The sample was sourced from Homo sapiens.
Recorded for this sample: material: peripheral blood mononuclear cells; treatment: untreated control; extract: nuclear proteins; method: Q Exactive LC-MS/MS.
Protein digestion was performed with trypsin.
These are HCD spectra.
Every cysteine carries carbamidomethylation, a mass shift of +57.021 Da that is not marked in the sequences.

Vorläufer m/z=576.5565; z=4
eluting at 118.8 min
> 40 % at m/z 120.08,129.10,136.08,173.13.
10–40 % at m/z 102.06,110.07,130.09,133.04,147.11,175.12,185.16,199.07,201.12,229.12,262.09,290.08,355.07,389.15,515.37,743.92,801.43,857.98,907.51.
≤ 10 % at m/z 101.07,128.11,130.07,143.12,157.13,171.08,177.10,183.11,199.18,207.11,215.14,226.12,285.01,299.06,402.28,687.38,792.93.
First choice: SICEVLDLERSGVNSELVKR
How sure: 90%
Modifications: only the fixed ones
Chemical formula: C96H167N29O34S
Monoisotopic mass: 2302.1951 Da
From protein: Protein DEK (DEK, P35659)
Position in protein: 159-178
Protein's organism: Homo sapiens
Order not fixed by the main ion series: S1-I2, C3-E4, E9-E16, V18-K19
Identified fragments:
m/z 173.13: a(2)
m/z 175.12: y(1)
m/z 201.12: b(2)
m/z 801.43: y(14)++
m/z 133.04: imm. C(cam)
m/z 857.98: y(15)++
m/z 743.92: y(13)++
m/z 907.51: y(16)++
m/z 102.06: imm. E
m/z 515.37: y(4)
m/z 389.15: internal CEV
m/z 183.11: b(2)-H2O
m/z 687.38: y(12)++
m/z 402.28: y(3)
m/z 792.93: y(14)-NH3++